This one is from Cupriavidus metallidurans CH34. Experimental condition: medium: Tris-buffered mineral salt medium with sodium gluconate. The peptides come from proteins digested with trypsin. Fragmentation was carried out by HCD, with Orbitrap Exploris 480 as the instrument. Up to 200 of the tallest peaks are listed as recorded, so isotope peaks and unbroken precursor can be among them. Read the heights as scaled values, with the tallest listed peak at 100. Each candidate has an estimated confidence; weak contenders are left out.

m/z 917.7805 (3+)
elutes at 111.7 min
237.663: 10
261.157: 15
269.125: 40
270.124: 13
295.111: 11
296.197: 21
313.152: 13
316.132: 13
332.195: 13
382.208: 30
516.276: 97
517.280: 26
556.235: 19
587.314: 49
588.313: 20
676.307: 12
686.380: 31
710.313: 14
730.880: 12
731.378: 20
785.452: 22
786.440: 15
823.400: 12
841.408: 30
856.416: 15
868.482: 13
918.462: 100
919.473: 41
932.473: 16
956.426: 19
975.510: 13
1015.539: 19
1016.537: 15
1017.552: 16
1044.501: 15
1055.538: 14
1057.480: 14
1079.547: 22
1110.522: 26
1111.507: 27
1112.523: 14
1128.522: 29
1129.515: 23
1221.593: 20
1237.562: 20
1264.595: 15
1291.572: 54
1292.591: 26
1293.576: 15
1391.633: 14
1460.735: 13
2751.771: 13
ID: SETTHTAIDTAYPGNLFM[+15.9949]VVAPSGAGK 99%
Mods: oxidation on M18 | Mass error: -0.9 ppm | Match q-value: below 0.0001 | Source protein: Guanylate kinase (gmk, Q1LQ34) | Residues: 2-28 | Organism: Cupriavidus metallidurans | Neutral mass: 2750.320 Da | Order not fixed by the main ion series: S1-H5, T6-I8, P13-L16, P22-S23, G24-K27
Identified fragments: 332.195 (y4), 516.276 (y6 +PS), 587.314 (y7 +A), 686.380 (y8 +V), 785.452 (y9 +V), 932.473 (y10 +M[+15.9949]), 1079.547 (y11 +F), 1460.735 (y15), 730.880 (y15^2), 556.235 (b5), 841.408 (b8 +TAI), 956.426 (b9 +D), 1057.480 (b10 +T), 1128.522 (b11 +A), 1291.572 (b12 +Y), 868.482 (y10-64), 710.313 (b7-18), 823.400 (b8-18), 1110.522 (b11-18), 261.157 (internal LF), 269.125 (internal PGN), 295.111 (internal FM[+15.9949]), 313.152 (internal APSG), 382.208 (internal PGNL), 676.307 (internal PGNLFM[+15.9949]), 517.280 (y6 M+1), 588.313 (y7 M+1), 731.378 (y15^2 M+1)